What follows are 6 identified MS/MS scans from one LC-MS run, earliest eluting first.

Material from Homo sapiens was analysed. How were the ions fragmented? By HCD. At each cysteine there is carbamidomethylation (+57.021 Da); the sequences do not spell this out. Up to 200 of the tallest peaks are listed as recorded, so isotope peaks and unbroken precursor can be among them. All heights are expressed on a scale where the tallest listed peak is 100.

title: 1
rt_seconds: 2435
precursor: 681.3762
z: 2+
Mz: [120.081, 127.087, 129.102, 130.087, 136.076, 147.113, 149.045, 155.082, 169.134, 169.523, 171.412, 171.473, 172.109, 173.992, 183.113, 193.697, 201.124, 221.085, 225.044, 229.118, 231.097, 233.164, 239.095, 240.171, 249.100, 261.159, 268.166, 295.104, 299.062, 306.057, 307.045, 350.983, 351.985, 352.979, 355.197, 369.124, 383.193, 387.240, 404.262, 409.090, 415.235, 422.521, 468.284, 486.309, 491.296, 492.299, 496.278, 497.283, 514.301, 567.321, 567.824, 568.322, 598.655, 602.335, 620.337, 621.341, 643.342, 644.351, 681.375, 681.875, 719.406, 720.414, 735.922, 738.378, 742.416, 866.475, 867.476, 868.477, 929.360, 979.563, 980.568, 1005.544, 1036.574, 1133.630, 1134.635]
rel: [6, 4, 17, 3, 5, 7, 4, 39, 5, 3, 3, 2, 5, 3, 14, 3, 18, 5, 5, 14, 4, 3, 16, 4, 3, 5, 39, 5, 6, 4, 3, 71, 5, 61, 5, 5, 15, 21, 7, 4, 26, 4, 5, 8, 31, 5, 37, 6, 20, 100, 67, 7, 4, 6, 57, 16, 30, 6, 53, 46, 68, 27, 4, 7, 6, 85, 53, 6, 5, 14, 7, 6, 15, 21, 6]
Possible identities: {"LDPGLFVESTRK": "99%"}
Precursor error: +2.0 ppm
Matched intensity: 78%
Protein's organism: Homo sapiens
Residues whose order the peaks leave open: L1-D2, T10-R11
Assignments: 120.081 [imm F], 127.087 [internal PG-CO], 129.102 [y1-H2O], 130.087 [y1-NH3], 147.113 [y1], 155.082 [internal PG], 201.124 [a2], 229.118 [b2], 233.164 [internal LF-CO], 261.159 [internal LF], 268.166 [internal PGL], 355.197 [a4], 383.193 [b4], 387.240 [y3-NH3], 404.262 [y3], 415.235 [internal PGLF], 468.284 [a5], 491.296 [y4], 492.299 [y4 isotope], 496.278 [b5], 497.283 [b5 isotope], 514.301 [internal PGLFV], 567.321 [y10(2+)], 567.824 [y10(2+) isotope], 568.322 [y10(2+) 2nd isotope], 620.337 [y5], 621.341 [y5 isotope], 643.342 [b6], 644.351 [b6 isotope], 681.375 [prec(2+)], 681.875 [prec(2+) isotope], 719.406 [y6], 720.414 [y6 isotope], 742.416 [b7], 866.475 [y7], 867.476 [y7 isotope], 868.477 [y7 2nd isotope], 979.563 [y8], 980.568 [y8 isotope], 1036.574 [y9], 1133.630 [y10], 1134.635 [y10 isotope]

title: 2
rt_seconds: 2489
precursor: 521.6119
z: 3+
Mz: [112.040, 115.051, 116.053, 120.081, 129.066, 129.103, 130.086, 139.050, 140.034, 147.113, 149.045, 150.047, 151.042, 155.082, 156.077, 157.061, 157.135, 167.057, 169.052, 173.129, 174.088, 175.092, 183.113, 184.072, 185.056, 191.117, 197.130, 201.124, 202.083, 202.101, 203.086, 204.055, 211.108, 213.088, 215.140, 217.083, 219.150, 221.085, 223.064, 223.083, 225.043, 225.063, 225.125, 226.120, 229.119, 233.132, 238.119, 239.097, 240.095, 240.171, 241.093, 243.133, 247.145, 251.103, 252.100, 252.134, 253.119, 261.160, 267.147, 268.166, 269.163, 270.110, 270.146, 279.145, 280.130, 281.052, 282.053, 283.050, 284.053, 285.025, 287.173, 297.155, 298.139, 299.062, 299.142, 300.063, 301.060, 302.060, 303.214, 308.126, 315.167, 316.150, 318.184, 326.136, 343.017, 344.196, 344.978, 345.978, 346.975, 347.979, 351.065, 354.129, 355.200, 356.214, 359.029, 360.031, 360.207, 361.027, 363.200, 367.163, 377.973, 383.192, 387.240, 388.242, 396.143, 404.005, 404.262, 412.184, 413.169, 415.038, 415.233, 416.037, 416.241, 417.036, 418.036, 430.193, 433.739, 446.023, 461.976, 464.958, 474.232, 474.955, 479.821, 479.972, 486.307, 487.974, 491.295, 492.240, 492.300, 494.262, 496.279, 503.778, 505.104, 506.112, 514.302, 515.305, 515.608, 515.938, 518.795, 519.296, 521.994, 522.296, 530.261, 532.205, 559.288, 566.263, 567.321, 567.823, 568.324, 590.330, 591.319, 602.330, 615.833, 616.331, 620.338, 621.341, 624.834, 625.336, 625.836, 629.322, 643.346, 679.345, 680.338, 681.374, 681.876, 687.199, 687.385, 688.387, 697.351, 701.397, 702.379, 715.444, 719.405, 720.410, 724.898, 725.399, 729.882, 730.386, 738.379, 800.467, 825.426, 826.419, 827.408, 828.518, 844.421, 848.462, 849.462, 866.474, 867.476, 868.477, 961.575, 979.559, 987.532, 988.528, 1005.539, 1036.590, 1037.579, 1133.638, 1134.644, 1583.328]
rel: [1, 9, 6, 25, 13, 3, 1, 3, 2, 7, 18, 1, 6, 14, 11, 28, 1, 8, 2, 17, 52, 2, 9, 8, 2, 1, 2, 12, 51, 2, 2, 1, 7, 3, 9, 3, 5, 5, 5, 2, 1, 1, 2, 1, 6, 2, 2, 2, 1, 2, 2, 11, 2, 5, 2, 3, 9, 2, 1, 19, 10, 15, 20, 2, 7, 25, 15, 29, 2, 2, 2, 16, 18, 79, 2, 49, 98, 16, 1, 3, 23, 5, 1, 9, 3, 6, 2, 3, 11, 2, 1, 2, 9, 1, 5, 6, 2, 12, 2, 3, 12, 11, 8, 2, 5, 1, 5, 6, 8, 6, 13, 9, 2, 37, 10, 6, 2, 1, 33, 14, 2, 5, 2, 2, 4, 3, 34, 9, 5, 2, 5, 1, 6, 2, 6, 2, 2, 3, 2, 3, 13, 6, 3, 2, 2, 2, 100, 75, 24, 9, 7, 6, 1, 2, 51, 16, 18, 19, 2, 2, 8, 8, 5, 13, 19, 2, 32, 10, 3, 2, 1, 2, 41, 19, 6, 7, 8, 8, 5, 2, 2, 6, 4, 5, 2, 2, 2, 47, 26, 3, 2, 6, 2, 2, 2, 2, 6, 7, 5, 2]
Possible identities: {"NSLDPGLFVESTRK": "99%"}
Precursor error: +2.5 ppm
Matched intensity: 47%
Protein's organism: Homo sapiens
Residues whose order the peaks leave open: none
Assignments: 120.081 [imm F], 129.103 [y1-H2O], 130.086 [y1-NH3], 147.113 [y1], 174.088 [a2], 175.092 [a2 isotope], 184.072 [b2-H2O], 185.056 [b2-NH3], 202.083 [b2], 203.086 [b2 isotope], 268.166 [internal PGL], 270.110 [internal DPG], 287.173 [a3], 297.155 [b3-H2O], 298.139 [b3-NH3], 299.142 [b3-NH3 isotope], 303.214 [y2], 315.167 [b3], 316.150 [internal SLD], 318.184 [internal GLF], 360.207 [y6(2+)], 383.192 [internal LDPG], 387.240 [y3-NH3], 388.242 [y3-NH3 isotope], 404.262 [y3], 412.184 [b4-H2O], 413.169 [b4-NH3], 415.233 [internal PGLF], 430.193 [b4], 433.739 [y7(2+)], 474.232 [internal ESTR], 491.295 [y4], 492.300 [y4 isotope], 514.302 [internal PGLFV], 515.305 [internal PGLFV isotope], 515.608 [prec-H2O(3+)], 515.938 [prec-NH3(3+)], 518.795 [y9(2+)], 519.296 [y9(2+) isotope], 566.263 [b6-H2O], 567.321 [y10(2+)], 567.823 [y10(2+) isotope], 568.324 [y10(2+) 2nd isotope], 602.330 [y5-H2O], 615.833 [y11-H2O(2+)], 620.338 [y5], 621.341 [y5 isotope], 624.834 [y11(2+)], 625.336 [y11(2+) isotope], 625.836 [y11(2+) 2nd isotope], 643.346 [internal PGLFVE], 679.345 [b7-H2O], 681.374 [y12(2+)], 681.876 [y12(2+) isotope], 697.351 [b7], 701.397 [y6-H2O], 702.379 [y6-NH3], 719.405 [y6], 720.410 [y6 isotope], 724.898 [y13(2+)], 725.399 [y13(2+) isotope], 844.421 [b8], 848.462 [y7-H2O], 849.462 [y7-H2O isotope], 866.474 [y7], 867.476 [y7 isotope], 868.477 [y7 2nd isotope], 979.559 [y8], 1036.590 [y9], 1133.638 [y10], 1134.644 [y10 isotope]

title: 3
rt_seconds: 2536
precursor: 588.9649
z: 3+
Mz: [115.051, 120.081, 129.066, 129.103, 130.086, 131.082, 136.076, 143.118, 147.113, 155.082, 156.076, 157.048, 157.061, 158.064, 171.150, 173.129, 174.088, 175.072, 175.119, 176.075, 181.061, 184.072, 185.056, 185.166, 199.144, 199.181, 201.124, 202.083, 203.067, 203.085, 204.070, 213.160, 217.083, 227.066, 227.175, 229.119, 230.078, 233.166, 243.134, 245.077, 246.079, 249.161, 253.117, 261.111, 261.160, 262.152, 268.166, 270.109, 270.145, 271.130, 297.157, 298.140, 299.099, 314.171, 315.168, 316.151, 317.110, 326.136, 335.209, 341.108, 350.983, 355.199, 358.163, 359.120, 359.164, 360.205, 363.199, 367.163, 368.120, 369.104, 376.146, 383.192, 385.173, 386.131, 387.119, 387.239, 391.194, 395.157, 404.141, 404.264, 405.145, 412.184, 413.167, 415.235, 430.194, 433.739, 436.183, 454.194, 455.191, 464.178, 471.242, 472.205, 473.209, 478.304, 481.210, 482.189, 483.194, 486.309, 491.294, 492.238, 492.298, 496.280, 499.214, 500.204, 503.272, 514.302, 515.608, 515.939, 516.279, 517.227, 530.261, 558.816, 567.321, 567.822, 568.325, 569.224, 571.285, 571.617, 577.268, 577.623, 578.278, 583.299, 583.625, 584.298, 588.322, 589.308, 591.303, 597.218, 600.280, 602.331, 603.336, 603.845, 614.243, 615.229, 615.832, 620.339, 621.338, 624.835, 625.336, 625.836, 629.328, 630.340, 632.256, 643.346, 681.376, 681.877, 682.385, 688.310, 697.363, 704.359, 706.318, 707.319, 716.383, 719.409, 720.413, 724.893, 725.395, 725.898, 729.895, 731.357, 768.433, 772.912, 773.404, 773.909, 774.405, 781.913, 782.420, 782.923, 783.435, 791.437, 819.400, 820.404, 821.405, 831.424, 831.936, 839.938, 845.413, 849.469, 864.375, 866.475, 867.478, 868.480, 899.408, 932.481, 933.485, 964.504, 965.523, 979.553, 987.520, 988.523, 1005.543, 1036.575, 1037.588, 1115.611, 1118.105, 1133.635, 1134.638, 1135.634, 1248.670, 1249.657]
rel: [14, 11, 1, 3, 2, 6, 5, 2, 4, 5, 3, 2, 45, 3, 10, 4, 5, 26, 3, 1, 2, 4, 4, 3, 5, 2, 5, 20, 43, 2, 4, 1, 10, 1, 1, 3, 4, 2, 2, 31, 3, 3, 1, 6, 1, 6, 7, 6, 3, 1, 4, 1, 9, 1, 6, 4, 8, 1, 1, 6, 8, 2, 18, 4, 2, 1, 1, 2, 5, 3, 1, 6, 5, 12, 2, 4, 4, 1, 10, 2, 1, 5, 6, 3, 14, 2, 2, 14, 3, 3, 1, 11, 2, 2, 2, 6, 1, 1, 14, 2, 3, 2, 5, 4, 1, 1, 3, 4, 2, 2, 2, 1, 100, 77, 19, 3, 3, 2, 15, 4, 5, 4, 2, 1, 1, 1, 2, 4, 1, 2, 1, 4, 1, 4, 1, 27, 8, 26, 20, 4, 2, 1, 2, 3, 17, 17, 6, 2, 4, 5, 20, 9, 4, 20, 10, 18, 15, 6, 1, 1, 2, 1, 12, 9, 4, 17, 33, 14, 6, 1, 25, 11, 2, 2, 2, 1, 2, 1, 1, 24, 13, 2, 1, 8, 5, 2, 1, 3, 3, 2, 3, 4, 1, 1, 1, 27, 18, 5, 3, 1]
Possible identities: {"SDNSLDPGLFVESTRK": "99%"}
Precursor error: +2.2 ppm
Matched intensity: 61%
Protein's organism: Homo sapiens
Residues whose order the peaks leave open: S1-D2, T14-R15
Assignments: 120.081 [imm F], 129.103 [y1-H2O], 130.086 [y1-NH3], 147.113 [y1], 155.082 [internal PG], 173.129 [internal SL-CO], 174.088 [internal NS-CO], 175.072 [a2], 176.075 [a2 isotope], 184.072 [internal NS-H2O], 185.056 [b2-H2O], 201.124 [internal SL], 202.083 [internal NS], 203.067 [b2], 203.085 [internal NS isotope], 204.070 [b2 isotope], 217.083 [internal ES], 229.119 [internal LD], 230.078 [internal DN], 233.166 [internal LF-CO], 261.160 [internal LF], 268.166 [internal PGL], 270.109 [internal DPG], 297.157 [internal NSL-H2O], 298.140 [internal SLD-H2O], 299.099 [b3-H2O], 315.168 [internal NSL], 316.151 [internal SLD], 317.110 [b3], 360.205 [y6(2+)], 376.146 [a4], 383.192 [internal LDPG], 386.131 [b4-H2O], 387.119 [b4-NH3], 387.239 [y3-NH3], 404.141 [b4], 404.264 [y3], 405.145 [b4 isotope], 415.235 [internal PGLF], 430.194 [internal DNSL], 433.739 [y7(2+)], 491.294 [y4], 492.298 [y4 isotope], 499.214 [b5-H2O], 500.204 [b5-NH3], 514.302 [internal PGLFV], 517.227 [b5], 567.321 [y10(2+)], 567.822 [y10(2+) isotope], 568.325 [y10(2+) 2nd isotope], 602.331 [y5-H2O], 603.336 [y5-H2O isotope], 614.243 [b6-H2O], 615.229 [b6-NH3], 615.832 [y11-H2O(2+)], 620.339 [y5], 621.338 [y5 isotope], 624.835 [y11(2+)], 625.336 [y11(2+) isotope], 625.836 [y11(2+) 2nd isotope], 632.256 [b6], 643.346 [internal PGLFVE], 681.376 [y12(2+)], 681.877 [y12(2+) isotope], 716.383 [y13-NH3(2+)], 719.409 [y6], 720.413 [y6 isotope], 724.893 [y13(2+)], 725.395 [y13(2+) isotope], 725.898 [y13(2+) 2nd isotope], 772.912 [y14-H2O(2+)], 773.404 [y14-NH3(2+)], 773.909 [y14-NH3(2+) isotope], 774.405 [y14-NH3(2+) 2nd isotope], 781.913 [y14(2+)], 866.475 [y7], 867.478 [y7 isotope], 868.480 [y7 2nd isotope], 899.408 [b9], 979.553 [y8], 1036.575 [y9], 1133.635 [y10], 1134.638 [y10 isotope], 1135.634 [y10 2nd isotope], 1248.670 [y11]

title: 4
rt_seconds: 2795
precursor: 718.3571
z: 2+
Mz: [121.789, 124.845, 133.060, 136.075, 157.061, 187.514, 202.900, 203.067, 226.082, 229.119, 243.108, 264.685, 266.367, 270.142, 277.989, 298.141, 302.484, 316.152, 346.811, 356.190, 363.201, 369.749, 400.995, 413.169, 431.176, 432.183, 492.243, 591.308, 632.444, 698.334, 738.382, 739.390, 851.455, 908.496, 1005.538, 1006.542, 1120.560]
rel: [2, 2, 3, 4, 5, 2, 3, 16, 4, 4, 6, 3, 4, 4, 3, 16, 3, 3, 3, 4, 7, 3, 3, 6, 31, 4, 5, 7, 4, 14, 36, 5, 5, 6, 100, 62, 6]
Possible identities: {"N[+0.9840]SLDPGLFVESTR": "99%"}
Precursor error: +0.4 ppm
Matched intensity: 84%
Protein's organism: Homo sapiens
Residues whose order the peaks leave open: N1-S2, S11-R13
Assignments: 203.067 [b2], 229.119 [internal LD], 298.141 [b3-H2O], 316.152 [b3], 363.201 [y3], 413.169 [b4-H2O], 431.176 [b4], 432.183 [b4 isotope], 492.243 [y4], 591.308 [y5], 698.334 [b7], 738.382 [y6], 739.390 [y6 isotope], 851.455 [y7], 908.496 [y8], 1005.538 [y9], 1006.542 [y9 isotope], 1120.560 [y10]

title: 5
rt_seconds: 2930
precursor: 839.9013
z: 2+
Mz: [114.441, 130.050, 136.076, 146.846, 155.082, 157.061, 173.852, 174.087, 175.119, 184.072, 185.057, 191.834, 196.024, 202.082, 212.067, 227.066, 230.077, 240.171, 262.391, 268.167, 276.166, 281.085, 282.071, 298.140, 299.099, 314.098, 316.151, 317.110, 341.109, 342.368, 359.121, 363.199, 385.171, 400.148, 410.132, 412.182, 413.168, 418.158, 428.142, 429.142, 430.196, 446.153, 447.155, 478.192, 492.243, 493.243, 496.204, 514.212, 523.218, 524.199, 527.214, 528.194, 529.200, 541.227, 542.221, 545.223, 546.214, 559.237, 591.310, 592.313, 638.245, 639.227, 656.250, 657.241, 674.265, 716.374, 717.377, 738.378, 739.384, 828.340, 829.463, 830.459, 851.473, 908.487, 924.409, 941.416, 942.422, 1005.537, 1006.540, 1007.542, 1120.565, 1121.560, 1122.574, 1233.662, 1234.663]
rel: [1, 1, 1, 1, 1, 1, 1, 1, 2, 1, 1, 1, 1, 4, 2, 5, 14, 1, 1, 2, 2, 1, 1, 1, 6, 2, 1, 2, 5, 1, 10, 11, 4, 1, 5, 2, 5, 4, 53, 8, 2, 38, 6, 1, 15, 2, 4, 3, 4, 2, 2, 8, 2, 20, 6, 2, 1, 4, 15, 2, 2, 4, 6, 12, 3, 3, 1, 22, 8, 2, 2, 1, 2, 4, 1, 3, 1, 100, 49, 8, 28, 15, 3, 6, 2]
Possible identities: {"[+42.0106]-SDNSLDPGLFVESTR": "99%"}
Precursor error: +2.1 ppm
Matched intensity: 86%
Protein's organism: Homo sapiens
Residues whose order the peaks leave open: D2-N3
Assignments: 130.050 [b1], 155.082 [internal PG], 174.087 [internal NS-CO], 175.119 [y1], 184.072 [internal NS-H2O], 202.082 [internal NS], 227.066 [b2-H2O], 230.077 [internal DN], 268.167 [internal PGL], 276.166 [y2], 298.140 [internal SLD-H2O], 299.099 [internal DNS-H2O], 316.151 [internal SLD], 317.110 [internal DNS], 341.109 [b3-H2O], 359.121 [b3], 363.199 [y3], 418.158 [a4], 428.142 [b4-H2O], 429.142 [b4-H2O isotope], 430.196 [internal DNSL], 446.153 [b4], 447.155 [b4 isotope], 492.243 [y4], 493.243 [y4 isotope], 541.227 [b5-H2O], 559.237 [b5], 591.310 [y5], 592.313 [y5 isotope], 656.250 [b6-H2O], 657.241 [b6-NH3], 674.265 [b6], 738.378 [y6], 739.384 [y6 isotope], 828.340 [b8], 851.473 [y7], 908.487 [y8], 941.416 [b9], 942.422 [b9 isotope], 1005.537 [y9], 1006.540 [y9 isotope], 1007.542 [y9 2nd isotope], 1120.565 [y10], 1121.560 [y10 isotope], 1233.662 [y11], 1234.663 [y11 isotope]

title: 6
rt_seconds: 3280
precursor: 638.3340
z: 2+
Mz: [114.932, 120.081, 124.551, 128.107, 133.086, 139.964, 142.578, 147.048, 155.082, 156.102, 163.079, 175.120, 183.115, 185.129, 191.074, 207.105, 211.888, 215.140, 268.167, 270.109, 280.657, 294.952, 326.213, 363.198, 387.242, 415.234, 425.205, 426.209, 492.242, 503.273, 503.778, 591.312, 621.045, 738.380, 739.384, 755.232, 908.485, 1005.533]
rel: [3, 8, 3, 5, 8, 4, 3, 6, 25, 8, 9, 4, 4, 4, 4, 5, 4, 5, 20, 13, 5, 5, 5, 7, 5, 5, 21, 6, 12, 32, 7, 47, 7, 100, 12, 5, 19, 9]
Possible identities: {"[+42.0106]-LDPGLFVESTR": "99%"}
Precursor error: +2.2 ppm
Matched intensity: 79%
Protein's organism: Homo sapiens
Residues whose order the peaks leave open: S9-T10
Assignments: 120.081 [imm F], 128.107 [a1], 155.082 [internal PG], 156.102 [b1], 175.120 [y1], 268.167 [internal PGL], 270.109 [internal DPG], 363.198 [y3], 415.234 [internal PGLF], 425.205 [b4], 426.209 [b4 isotope], 492.242 [y4], 503.273 [y9(2+)], 503.778 [y9(2+) isotope], 591.312 [y5], 738.380 [y6], 739.384 [y6 isotope], 908.485 [y8], 1005.533 [y9]